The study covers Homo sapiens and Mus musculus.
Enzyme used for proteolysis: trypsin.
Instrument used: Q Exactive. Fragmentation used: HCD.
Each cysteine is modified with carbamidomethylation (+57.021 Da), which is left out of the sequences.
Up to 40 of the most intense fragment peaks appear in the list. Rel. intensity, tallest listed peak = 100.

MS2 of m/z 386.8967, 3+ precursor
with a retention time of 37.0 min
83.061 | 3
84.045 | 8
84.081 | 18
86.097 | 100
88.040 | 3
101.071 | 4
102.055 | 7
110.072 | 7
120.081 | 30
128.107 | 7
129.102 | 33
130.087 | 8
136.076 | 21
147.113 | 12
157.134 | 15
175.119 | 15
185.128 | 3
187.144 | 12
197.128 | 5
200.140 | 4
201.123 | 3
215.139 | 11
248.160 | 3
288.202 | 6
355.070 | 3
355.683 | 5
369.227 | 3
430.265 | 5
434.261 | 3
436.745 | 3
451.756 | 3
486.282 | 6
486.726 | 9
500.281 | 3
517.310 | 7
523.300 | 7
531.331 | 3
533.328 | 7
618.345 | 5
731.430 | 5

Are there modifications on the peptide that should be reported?
No, none to report.

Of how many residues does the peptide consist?
Number of residues: 11.

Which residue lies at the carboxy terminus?
Residue: lysine (K).

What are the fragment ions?
mz,ion
84.045,E-H2O immonium
84.081,K-NH3 immonium
86.097,L/I immonium
88.040,D immonium
102.055,E immonium
129.102,y1-H2O
130.087,y1-NH3
147.113,y1
430.265,y8^2
523.300,y10^2
618.345,y6
731.430,y7

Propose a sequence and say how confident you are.
1. IGEKLDSLGVK: 0.99